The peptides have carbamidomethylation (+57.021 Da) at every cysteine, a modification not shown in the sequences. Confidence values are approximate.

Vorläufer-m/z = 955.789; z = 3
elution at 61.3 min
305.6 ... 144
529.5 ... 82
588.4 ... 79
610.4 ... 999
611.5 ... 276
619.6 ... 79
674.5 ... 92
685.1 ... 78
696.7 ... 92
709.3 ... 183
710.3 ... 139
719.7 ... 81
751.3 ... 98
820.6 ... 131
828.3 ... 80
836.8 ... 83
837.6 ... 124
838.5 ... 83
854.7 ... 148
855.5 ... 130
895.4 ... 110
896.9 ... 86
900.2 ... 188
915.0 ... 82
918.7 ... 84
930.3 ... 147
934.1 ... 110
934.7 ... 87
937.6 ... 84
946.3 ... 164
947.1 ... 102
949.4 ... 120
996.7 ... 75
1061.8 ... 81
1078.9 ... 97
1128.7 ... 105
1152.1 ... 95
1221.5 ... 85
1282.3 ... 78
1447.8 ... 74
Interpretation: VKLDNSADDDDDSAGGPNLQ[+0.9840]QVPPQLR
Assignment confidence: 0.20
Next best: VKLDNSADDDDDSAGGPN[+0.9840]LQQVPPQLR (prob. 0.20); VKLDNSADDDDDSAGGPNLQQ[+0.9840]VPPQLR (prob. 0.15)
Localization is not certain.
Fragment matches for the first candidate: 588.4 y10-H2O++, 610.4 y5, 611.5 y5 M+1, 674.5 y12++, 709.3 y6, 751.3 b15-NH3++ or b15-H2O++, 820.6 y7-NH3, 828.3 b17-NH3++ or b17-H2O++, 836.8 b17++, 837.6 y7, 838.5 y7 M+1, 896.9 y17++, 1078.9 b21++, 1128.7 b22++

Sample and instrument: Taxon: Methylorubrum extorquens PA1. Conditions of this sample: strain: PA1; material: bacterial cells. For digestion, trypsin was used. Recorded with HCD fragmentation (instrument: Orbitrap Fusion). Fragments were measured at unit resolution, so match them within 0.5 m/z.